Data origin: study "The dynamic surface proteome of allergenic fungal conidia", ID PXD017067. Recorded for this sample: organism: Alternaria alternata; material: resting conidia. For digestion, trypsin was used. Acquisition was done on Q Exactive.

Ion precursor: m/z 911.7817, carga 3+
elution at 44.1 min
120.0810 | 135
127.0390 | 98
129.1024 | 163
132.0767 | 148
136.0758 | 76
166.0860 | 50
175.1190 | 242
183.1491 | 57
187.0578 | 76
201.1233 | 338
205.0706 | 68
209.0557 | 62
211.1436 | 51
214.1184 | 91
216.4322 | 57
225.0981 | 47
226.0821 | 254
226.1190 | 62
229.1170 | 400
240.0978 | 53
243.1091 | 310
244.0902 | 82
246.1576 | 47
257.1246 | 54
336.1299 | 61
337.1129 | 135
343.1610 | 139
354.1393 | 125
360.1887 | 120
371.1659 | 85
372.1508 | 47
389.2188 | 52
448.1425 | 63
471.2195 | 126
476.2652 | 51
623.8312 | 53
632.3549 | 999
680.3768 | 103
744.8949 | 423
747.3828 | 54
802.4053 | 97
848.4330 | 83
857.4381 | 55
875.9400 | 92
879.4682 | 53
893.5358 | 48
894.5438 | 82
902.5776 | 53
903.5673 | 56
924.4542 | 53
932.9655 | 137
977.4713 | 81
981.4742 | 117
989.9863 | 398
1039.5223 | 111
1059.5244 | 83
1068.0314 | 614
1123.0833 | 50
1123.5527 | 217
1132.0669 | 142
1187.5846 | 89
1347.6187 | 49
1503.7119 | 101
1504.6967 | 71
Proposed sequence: VENQQGVNNFDEILRETDGVMVAR
Chance of being right: 0.99
Formula: C114H185N35O41S | Calculated mass: 2732.3188 Da | Intensity explained: 71% | Backbone bonds with an ion: 19 of 23 | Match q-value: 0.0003 | Precursor neutral mass: 2732.323 Da | Stretches of unproven order: V1-E2, L14-R15, G19-V20, M21-V22
Peak annotations: {"120.0810": "imm. F", "175.1190": "y1", "201.1233": "a2", "214.1184": "internal-VN", "229.1170": "b2", "243.1091": "internal-NQ", "246.1576": "y2", "257.1246": "internal-QQ", "343.1610": "b3", "354.1393": "internal-ENQ-H2O", "371.1659": "internal-NQQ", "372.1508": "internal-ENQ", "471.2195": "b4", "476.2652": "y4", "623.8312": "y11²⁺", "632.3549": "y6", "680.3768": "y12²⁺", "744.8949": "y13²⁺", "747.3828": "y7", "802.4053": "y14²⁺", "848.4330": "y8", "875.9400": "y15²⁺", "924.4542": "y16-NH3²⁺", "932.9655": "y16²⁺", "977.4713": "y9", "981.4742": "y17-NH3²⁺", "989.9863": "y17²⁺", "1039.5223": "y18²⁺", "1059.5244": "y19-NH3²⁺", "1068.0314": "y19²⁺", "1123.5527": "y20-NH3²⁺", "1132.0669": "y20²⁺", "1187.5846": "y21-NH3²⁺"}